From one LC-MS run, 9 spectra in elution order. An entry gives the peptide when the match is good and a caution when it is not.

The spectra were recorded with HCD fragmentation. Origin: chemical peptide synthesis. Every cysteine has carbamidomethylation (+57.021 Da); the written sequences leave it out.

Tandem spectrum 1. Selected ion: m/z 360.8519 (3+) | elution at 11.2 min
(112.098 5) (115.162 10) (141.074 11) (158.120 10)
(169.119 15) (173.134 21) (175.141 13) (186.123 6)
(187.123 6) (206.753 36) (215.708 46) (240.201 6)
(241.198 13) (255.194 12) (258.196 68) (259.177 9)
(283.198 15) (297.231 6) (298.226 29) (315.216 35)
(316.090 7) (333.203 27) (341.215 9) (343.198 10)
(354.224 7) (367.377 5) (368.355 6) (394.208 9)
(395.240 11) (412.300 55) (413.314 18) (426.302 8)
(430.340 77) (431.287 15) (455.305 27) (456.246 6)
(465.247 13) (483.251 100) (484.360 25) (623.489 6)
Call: APAEGGPAPGTR
Match confidence: 60%
Runners-up: anything else - 40%
Observed mass: 1079.534 Da
Assignments: none

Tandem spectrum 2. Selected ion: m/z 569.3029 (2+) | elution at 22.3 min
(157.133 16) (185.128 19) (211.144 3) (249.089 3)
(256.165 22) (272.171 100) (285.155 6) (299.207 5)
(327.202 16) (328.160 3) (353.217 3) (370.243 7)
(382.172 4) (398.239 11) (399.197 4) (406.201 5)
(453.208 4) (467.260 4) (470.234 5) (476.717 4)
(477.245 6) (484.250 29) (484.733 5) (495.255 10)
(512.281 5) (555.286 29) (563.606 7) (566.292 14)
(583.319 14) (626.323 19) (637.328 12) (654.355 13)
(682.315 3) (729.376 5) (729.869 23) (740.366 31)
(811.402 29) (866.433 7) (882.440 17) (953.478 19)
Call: ALAAANAAPDPR
Match confidence: 99%
Runners-up: n/a
Precursor error: -2.3 ppm
Matched intensity: 85%
Observed mass: 1136.591 Da
Assignments:
(157.133 16) [a2] (185.128 19) [b2] (211.144 3) [?] (249.089 3) [?]
(256.165 22) [b3] (272.171 100) [y2] (285.155 6) [?] (299.207 5) [a4]
(327.202 16) [b4] (328.160 3) [int. AAAN] (353.217 3) [?] (370.243 7) [a5]
(382.172 4) [?] (398.239 11) [b5] (399.197 4) [?] (406.201 5) [y8++]
(453.208 4) [?] (467.260 4) [?] (470.234 5) [?] (476.717 4) [?]
(477.245 6) [y10++] (484.250 29) [y4] (484.733 5) [?] (495.255 10) [b6-NH3]
(512.281 5) [b6] (555.286 29) [y5] (563.606 7) [?] (566.292 14) [b7-NH3]
(583.319 14) [b7] (626.323 19) [y6] (637.328 12) [b8-NH3] (654.355 13) [b8]
(682.315 3) [?] (729.376 5) [?] (729.869 23) [?] (740.366 31) [y7]
(811.402 29) [y8] (866.433 7) [b10] (882.440 17) [y9] (953.478 19) [y10]

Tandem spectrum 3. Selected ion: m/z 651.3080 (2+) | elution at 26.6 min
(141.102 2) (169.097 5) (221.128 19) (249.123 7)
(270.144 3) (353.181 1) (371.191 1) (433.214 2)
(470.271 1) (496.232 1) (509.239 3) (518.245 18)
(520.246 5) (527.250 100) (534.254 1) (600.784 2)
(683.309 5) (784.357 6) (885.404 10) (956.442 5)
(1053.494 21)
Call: TFPATTYSGNSR
Match confidence: 99%
Runners-up: n/a
Precursor error: -2.6 ppm
Matched intensity: 97%
Observed mass: 1300.601 Da
Assignments:
(141.102 2) [int. PA-CO] (169.097 5) [int. PA] (221.128 19) [a2] (249.123 7) [b2]
(270.144 3) [int. PAT] (353.181 1) [?] (371.191 1) [int. PATT] (433.214 2) [y4]
(470.271 1) [?] (496.232 1) [?] (509.239 3) [?] (518.245 18) [y10-H2O++]
(520.246 5) [y5] (527.250 100) [y10++] (534.254 1) [int. PATTY] (600.784 2) [y11++]
(683.309 5) [y6] (784.357 6) [y7] (885.404 10) [y8] (956.442 5) [y9]
(1053.494 21) [y10]

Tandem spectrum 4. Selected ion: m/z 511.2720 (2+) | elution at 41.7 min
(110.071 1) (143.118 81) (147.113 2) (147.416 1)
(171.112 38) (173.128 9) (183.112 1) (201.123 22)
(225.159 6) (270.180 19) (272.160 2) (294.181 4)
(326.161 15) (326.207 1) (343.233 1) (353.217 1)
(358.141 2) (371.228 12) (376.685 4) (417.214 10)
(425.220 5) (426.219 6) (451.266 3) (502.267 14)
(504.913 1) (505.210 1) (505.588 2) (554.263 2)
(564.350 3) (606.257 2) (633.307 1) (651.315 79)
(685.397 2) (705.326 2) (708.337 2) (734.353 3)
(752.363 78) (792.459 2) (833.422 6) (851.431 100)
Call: GIVTPEMFK
Match confidence: 99%
Runners-up: n/a
Precursor error: -1.9 ppm
Matched intensity: 95%
Observed mass: 1020.529 Da
Assignments:
(110.071 1) [?] (143.118 81) [a2] (147.113 2) [y1] (147.416 1) [?]
(171.112 38) [b2] (173.128 9) [int. VT-CO] (183.112 1) [int. VT-H2O] (201.123 22) [int. VT]
(225.159 6) [?] (270.180 19) [b3] (272.160 2) [?] (294.181 4) [y2]
(326.161 15) [y5++] (326.207 1) [?] (343.233 1) [a4] (353.217 1) [b4-H2O]
(358.141 2) [int. PEM] (371.228 12) [b4] (376.685 4) [y6++] (417.214 10) [y7-H2O++]
(425.220 5) [y3] (426.219 6) [y7++] (451.266 3) [?] (502.267 14) [parent-H2O++]
(504.913 1) [?] (505.210 1) [int. PEMF] (505.588 2) [?] (554.263 2) [y4]
(564.350 3) [?] (606.257 2) [?] (633.307 1) [y5-H2O] (651.315 79) [y5]
(685.397 2) [?] (705.326 2) [?] (708.337 2) [?] (734.353 3) [y6-H2O]
(752.363 78) [y6] (792.459 2) [?] (833.422 6) [y7-H2O] (851.431 100) [y7]

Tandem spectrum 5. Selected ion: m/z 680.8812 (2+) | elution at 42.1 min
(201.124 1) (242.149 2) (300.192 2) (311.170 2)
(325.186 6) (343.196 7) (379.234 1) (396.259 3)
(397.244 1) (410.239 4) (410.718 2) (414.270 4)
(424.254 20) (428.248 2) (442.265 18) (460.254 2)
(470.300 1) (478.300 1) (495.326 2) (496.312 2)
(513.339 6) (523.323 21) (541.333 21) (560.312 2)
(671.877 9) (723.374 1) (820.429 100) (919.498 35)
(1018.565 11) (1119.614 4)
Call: AGLTVVPSYNALR
Match confidence: 90%
Runners-up: n/a
Precursor error: -2.4 ppm
Matched intensity: 94%
Observed mass: 1359.748 Da
Assignments:
(201.124 1) [int. TV] (242.149 2) [b3] (300.192 2) [int. TVV] (311.170 2) [?]
(325.186 6) [b4-H2O] (343.196 7) [b4] (379.234 1) [?] (396.259 3) [?]
(397.244 1) [int. TVVP] (410.239 4) [?] (410.718 2) [y7++] (414.270 4) [a5]
(424.254 20) [b5-H2O] (428.248 2) [?] (442.265 18) [b5] (460.254 2) [y8++]
(470.300 1) [?] (478.300 1) [?] (495.326 2) [?] (496.312 2) [?]
(513.339 6) [a6] (523.323 21) [b6-H2O] (541.333 21) [b6] (560.312 2) [y10++]
(671.877 9) [parent-H2O++] (723.374 1) [y6] (820.429 100) [y7] (919.498 35) [y8]
(1018.565 11) [y9] (1119.614 4) [y10]

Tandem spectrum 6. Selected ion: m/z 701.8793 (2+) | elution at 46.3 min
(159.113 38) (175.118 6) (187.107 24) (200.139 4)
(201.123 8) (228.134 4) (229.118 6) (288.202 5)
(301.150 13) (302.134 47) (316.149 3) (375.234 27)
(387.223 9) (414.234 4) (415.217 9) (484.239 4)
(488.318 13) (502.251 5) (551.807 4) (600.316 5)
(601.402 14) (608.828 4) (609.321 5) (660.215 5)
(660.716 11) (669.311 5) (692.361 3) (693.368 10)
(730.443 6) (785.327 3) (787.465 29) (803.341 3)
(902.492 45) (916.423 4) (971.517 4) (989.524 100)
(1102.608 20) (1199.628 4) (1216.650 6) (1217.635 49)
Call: SVNLSDGELLSIR
Match confidence: 99%
Runners-up: n/a
Precursor error: -1.6 ppm
Matched intensity: 72%
Observed mass: 1401.744 Da
Assignments:
(159.113 38) [a2] (175.118 6) [y1] (187.107 24) [b2] (200.139 4) [int. NL-CO]
(201.123 8) [int. LS] (228.134 4) [int. NL] (229.118 6) [?] (288.202 5) [y2]
(301.150 13) [b3] (302.134 47) [?] (316.149 3) [int. LSD] (375.234 27) [y3]
(387.223 9) [?] (414.234 4) [b4] (415.217 9) [?] (484.239 4) [b5-NH3]
(488.318 13) [y4] (502.251 5) [?] (551.807 4) [y10++] (600.316 5) [y11-NH3++]
(601.402 14) [y5] (608.828 4) [y11++] (609.321 5) [?] (660.215 5) [?]
(660.716 11) [?] (669.311 5) [?] (692.361 3) [?] (693.368 10) [parent-NH3++]
(730.443 6) [y6] (785.327 3) [b8-NH3] (787.465 29) [y7] (803.341 3) [?]
(902.492 45) [y8] (916.423 4) [?] (971.517 4) [y9-H2O] (989.524 100) [y9]
(1102.608 20) [y10] (1199.628 4) [y11-NH3] (1216.650 6) [y11] (1217.635 49) [?]

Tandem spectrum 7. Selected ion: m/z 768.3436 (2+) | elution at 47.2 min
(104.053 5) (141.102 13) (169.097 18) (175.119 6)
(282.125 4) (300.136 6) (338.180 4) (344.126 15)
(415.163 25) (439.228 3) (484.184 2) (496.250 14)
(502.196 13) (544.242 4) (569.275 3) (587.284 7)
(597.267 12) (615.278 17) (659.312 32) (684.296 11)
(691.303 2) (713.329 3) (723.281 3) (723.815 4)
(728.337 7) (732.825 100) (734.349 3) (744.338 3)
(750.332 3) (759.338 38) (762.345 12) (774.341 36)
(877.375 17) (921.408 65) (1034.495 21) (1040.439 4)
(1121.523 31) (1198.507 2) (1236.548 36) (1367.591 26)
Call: APMDSLFDYGTYR
Match confidence: 99%
Runners-up: n/a
Precursor error: -2.3 ppm
Matched intensity: 97%
Observed mass: 1534.673 Da
Assignments:
(104.053 5) [imm(M)] (141.102 13) [a2] (169.097 18) [b2] (175.119 6) [y1]
(282.125 4) [b3-H2O] (300.136 6) [b3] (338.180 4) [y2] (344.126 15) [int. PMD]
(415.163 25) [b4] (439.228 3) [y3] (484.184 2) [b5-H2O] (496.250 14) [y4]
(502.196 13) [b5] (544.242 4) [int. PMDSL] (569.275 3) [?] (587.284 7) [a6]
(597.267 12) [b6-H2O] (615.278 17) [b6] (659.312 32) [y5] (684.296 11) [y11++]
(691.303 2) [?] (713.329 3) [?] (723.281 3) [?] (723.815 4) [y12-H2O++]
(728.337 7) [?] (732.825 100) [y12++] (734.349 3) [a7] (744.338 3) [b7-H2O]
(750.332 3) [?] (759.338 38) [parent-H2O++] (762.345 12) [b7] (774.341 36) [y6]
(877.375 17) [b8] (921.408 65) [y7] (1034.495 21) [y8] (1040.439 4) [b9]
(1121.523 31) [y9] (1198.507 2) [b11] (1236.548 36) [y10] (1367.591 26) [y11]

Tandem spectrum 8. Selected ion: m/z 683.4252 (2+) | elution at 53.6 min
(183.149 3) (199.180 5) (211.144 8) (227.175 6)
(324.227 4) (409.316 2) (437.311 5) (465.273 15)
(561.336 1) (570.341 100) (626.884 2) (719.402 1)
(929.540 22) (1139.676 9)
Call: LLPLPLTTVATAR
Match confidence: 90%
Runners-up: n/a
Precursor error: -2.4 ppm
Matched intensity: 100%
Observed mass: 1364.836 Da
Assignments:
(183.149 3) [int. LP-CO] (199.180 5) [a2] (211.144 8) [int. LP] (227.175 6) [b2]
(324.227 4) [b3] (409.316 2) [a4] (437.311 5) [b4] (465.273 15) [y9++]
(561.336 1) [y11-H2O++] (570.341 100) [y11++] (626.884 2) [y12++] (719.402 1) [y7]
(929.540 22) [y9] (1139.676 9) [y11]

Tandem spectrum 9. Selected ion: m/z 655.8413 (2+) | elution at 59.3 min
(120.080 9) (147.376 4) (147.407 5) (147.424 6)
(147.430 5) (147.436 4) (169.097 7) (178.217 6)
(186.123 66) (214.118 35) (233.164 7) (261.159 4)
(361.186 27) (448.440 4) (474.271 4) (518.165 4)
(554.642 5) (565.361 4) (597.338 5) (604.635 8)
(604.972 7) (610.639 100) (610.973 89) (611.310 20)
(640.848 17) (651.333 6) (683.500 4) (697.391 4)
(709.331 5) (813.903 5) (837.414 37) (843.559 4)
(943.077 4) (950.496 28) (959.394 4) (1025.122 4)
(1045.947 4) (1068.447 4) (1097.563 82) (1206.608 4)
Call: NVFIWDFIEK
Match confidence: 90%
Runners-up: n/a
Precursor error: -2.0 ppm
Matched intensity: 47%
Observed mass: 1309.668 Da
Assignments:
(120.080 9) [imm(F)] (147.376 4) [?] (147.407 5) [?] (147.424 6) [?]
(147.430 5) [?] (147.436 4) [?] (169.097 7) [?] (178.217 6) [?]
(186.123 66) [a2] (214.118 35) [b2] (233.164 7) [int. FI-CO] (261.159 4) [int. FI]
(361.186 27) [b3] (448.440 4) [?] (474.271 4) [b4] (518.165 4) [?]
(554.642 5) [?] (565.361 4) [?] (597.338 5) [?] (604.635 8) [?]
(604.972 7) [?] (610.639 100) [?] (610.973 89) [?] (611.310 20) [?]
(640.848 17) [?] (651.333 6) [y5] (683.500 4) [?] (697.391 4) [?]
(709.331 5) [?] (813.903 5) [?] (837.414 37) [y6] (843.559 4) [?]
(943.077 4) [?] (950.496 28) [y7] (959.394 4) [?] (1025.122 4) [?]
(1045.947 4) [?] (1068.447 4) [?] (1097.563 82) [y8] (1206.608 4) [?]